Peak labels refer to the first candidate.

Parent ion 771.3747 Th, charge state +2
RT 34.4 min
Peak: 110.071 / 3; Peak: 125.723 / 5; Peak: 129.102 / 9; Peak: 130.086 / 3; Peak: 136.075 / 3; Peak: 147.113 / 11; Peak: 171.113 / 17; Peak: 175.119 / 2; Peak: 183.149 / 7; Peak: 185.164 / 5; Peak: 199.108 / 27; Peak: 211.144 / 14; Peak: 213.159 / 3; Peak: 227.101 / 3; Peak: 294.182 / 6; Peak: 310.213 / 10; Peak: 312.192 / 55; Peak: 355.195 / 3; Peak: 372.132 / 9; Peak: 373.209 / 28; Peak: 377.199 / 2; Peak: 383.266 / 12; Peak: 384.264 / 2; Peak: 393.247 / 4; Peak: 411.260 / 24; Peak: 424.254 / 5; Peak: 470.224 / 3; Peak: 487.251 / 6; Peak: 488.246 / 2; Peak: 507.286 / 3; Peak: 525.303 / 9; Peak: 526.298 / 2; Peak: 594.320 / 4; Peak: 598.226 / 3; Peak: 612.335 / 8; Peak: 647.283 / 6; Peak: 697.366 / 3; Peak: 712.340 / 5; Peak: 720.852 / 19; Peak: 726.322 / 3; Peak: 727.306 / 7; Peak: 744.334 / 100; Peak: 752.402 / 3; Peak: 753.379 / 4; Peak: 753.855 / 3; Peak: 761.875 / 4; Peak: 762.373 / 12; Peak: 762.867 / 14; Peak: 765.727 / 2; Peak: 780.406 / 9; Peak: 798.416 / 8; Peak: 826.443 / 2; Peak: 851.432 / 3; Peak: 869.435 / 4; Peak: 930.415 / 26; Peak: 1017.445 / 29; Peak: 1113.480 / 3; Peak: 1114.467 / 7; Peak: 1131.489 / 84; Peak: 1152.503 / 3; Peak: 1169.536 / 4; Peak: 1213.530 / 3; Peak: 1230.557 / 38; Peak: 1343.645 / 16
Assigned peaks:
147.113,y1
373.209,y3
487.251,y4
647.283,y5
744.334,y6
930.415,y7
1017.445,y8
1131.489,y9
1230.557,y10
1343.645,y11
720.852,y12(2+)
199.108,b2
312.192,b3
411.260,b4
525.303,b5
612.335,b6
798.416,b7
1169.536,b10
129.102,y1-18
130.086,y1-17
355.195,y3-18
470.224,y4-17
726.322,y6-18
727.306,y6-17
1113.480,y9-18
1114.467,y9-17
1213.530,y10-17
712.340,y12-17(2+)
294.182,b3-18
393.247,b4-18
594.320,b6-18
780.406,b7-18
171.113,a2
383.266,a4
762.373,p-18(2+)
762.867,p-17(2+)
183.149,int(PL-28)
185.164,int(LV-28)
211.144,int(PL)
213.159,int(LV)
227.101,int(PE)
310.213,int(PLV)
372.132,int(PC[Carbamidomethyl]N)
424.254,int(PLVN)
598.226,int(PC[Carbamidomethyl]NPE)
697.366,int(PLVNSW)
Top hit: TPLVNSWPC[Carbamidomethyl]NPEK
How sure: very high
Modifications: carbamidomethylation on C9; Elemental formula: C68H104N18O21S; Precursor mass error: +0.3 ppm; Residues the ladder does not order: P11-E12

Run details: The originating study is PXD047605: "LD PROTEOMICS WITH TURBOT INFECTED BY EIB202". The sample was prepared from Scophthalmus maximus. Digestion was done with trypsin. How were the spectra acquired? On Q Exactive HF, using HCD.